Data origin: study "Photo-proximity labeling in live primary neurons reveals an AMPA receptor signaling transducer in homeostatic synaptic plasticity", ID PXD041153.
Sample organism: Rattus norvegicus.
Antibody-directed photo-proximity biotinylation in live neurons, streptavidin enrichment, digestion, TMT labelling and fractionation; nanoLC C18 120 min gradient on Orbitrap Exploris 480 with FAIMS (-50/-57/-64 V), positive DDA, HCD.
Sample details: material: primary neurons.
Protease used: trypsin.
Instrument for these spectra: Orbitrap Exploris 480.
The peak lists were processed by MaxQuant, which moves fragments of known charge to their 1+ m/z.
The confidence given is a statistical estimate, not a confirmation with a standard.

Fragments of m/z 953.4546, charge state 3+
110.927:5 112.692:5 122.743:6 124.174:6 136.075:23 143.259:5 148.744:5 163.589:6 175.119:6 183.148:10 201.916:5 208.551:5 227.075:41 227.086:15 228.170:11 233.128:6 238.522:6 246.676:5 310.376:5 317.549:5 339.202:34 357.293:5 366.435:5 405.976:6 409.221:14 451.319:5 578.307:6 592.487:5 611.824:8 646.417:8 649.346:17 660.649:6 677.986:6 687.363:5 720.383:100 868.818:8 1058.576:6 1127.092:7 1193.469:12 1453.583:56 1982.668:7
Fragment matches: y1 = 175.119, y10 = 1193.469, y12 = 1453.583, b3 = 578.307, b4 = 649.346, b5 = 720.383, b8 = 1058.576, PLQ internal = 339.202, imm. Y = 136.075
Best match: [+304.2071]-ASDAAPLQYLAPYSGC[+57.0215]SMGEYFR
Chance of being right: 0.90
Molecular formula: C121[13C]7H189N29[15N]2O39S2
Monoisotopic mass: 2857.3376 Da
Explained intensity: 51%
Bonds covered: 7 of 22
Observed mass: 2857.342 Da
Termini: one end was not made by the enzyme